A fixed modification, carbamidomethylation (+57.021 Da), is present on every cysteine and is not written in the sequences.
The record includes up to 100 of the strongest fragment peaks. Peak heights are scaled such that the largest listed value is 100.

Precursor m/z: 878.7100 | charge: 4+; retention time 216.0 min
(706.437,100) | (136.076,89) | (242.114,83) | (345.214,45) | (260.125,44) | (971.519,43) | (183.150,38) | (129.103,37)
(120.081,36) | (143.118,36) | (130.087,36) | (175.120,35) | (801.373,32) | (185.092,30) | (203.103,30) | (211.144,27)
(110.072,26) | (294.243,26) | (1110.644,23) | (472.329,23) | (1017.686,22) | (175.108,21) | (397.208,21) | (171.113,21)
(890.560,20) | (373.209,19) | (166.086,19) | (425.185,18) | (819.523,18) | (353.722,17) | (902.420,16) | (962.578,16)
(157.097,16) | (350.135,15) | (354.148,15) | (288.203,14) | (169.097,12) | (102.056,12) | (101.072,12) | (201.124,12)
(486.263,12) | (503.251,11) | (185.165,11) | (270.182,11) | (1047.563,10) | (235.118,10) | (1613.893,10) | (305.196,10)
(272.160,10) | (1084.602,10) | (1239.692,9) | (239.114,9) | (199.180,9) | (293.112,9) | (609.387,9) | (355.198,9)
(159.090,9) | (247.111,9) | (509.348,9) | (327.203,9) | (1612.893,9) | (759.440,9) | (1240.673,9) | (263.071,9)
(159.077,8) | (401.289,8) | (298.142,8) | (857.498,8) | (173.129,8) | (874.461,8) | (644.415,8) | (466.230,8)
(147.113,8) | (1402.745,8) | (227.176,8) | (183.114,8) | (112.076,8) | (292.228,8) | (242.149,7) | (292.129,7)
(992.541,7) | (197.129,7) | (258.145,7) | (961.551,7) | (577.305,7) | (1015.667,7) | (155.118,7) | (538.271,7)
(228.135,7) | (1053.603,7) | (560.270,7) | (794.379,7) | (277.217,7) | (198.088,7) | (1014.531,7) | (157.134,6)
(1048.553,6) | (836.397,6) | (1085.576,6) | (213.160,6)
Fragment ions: 175.120 -> y1+ +R, 288.203 -> y2+ +L, 401.289 -> y3+ +I, 472.329 -> y4+ +A, 609.387 -> y5+ +H, 305.196 -> y5++, 706.437 -> y6+ +P, 353.722 -> y6++, 819.523 -> y7+ +L, 890.560 -> y8+ +A, 1053.603 -> y9+ +Y, 1110.644 -> y10+ +G, 1239.692 -> y11+ +E, 1402.745 -> y12+ +Y, 1612.893 -> y14+ +PI, 503.251 -> b5+, 560.270 -> b6+ +G, 345.214 -> y6-NH3++, 874.461 -> prec-NH3++++, 242.114 -> internal TTG-H2O, 258.145 -> internal GVT, 260.125 -> internal TTG, 270.182 -> internal GIV, 272.160 -> internal TGI, 292.129 -> internal GYA, 350.135 -> internal YEG, 373.209 -> internal TTGI, 102.056 -> imm E, 110.072 -> imm H, 136.076 -> imm Y, 1613.893 -> y14+ M+1
Potential peptides:
#1 SGRTTGIVM[Oxidation]DSGDGVTHIVPIYEGYALPHAILR, fairly high
Mods: oxidation on M9
Formula: C155H247N43O48S
Matched intensity: 43%
Bonds covered: 15 of 32
Stretches of unproven order: S1-T5, I7-V19, P20-I21

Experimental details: The sample is from Homo sapiens. Conditions of this sample: material: peripheral blood mononuclear cells; treatment: untreated control; extract: nuclear proteins; method: Q Exactive LC-MS/MS. The technique used to fragment the peptides was HCD.